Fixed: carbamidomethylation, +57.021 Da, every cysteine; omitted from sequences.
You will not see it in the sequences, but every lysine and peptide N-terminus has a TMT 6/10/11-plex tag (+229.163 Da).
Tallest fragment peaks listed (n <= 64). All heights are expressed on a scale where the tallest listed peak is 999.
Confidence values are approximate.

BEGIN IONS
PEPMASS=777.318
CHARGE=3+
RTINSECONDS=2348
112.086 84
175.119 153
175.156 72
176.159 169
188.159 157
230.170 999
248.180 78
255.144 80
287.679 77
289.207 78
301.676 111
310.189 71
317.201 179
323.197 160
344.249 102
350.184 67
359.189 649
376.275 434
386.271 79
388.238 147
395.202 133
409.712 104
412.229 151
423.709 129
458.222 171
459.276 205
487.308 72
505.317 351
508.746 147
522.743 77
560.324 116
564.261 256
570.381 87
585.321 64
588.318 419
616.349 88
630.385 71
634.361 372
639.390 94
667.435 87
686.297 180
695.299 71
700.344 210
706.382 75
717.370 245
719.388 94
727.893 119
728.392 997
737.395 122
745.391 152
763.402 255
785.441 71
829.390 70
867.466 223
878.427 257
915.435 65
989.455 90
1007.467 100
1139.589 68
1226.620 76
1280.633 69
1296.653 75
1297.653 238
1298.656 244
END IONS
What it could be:
  RSEDES[Phospho]ET[Phospho]EDEEEK | confident, 99%
Modified residues: phosphorylation on S6 and phosphorylation on T8; Chemical formula: C81[13C]8H144N20[15N]2O46P2; Calculated mass: 2328.9289 Da; Explained intensity: 46%; Bonds covered: 10 of 13; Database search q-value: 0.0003; Source protein: DNA replication licensing factor MCM3 (MCM3, P25205); Precursor neutral mass: 2328.932 Da; Residues the ladder does not order: S2-E3, S6-T8
Annotated peaks:
  112.086 immonium R-17
  230.170 cleaved tag
  301.676 b3(2+)
  350.184 b4-18(2+)
  359.189 b4(2+)
  376.275 y1
  386.271 b1
  423.709 b5(2+)
  458.222 b6-98(2+)
  487.308 y2-18
  505.317 y2
  522.743 b7-98(2+)
  585.321 b3-17
  616.349 y3-18
  634.361 y3
  700.344 b4-17
  717.370 b4
  745.391 y4-18
  763.402 y4
  829.390 b5-17
  878.427 y5
  915.435 b6-98
  989.455 y6-18
  1007.467 y6

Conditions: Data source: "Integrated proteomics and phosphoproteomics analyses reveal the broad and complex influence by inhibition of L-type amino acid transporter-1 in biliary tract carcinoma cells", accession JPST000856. Taxonomy: Homo sapiens. Conditions of this sample: strain: KKU-100; material: biliary tract cancer cells; extract: IMAC phosphopeptide enrichment. Cleavage enzyme: trypsin. Data acquired on Q Exactive.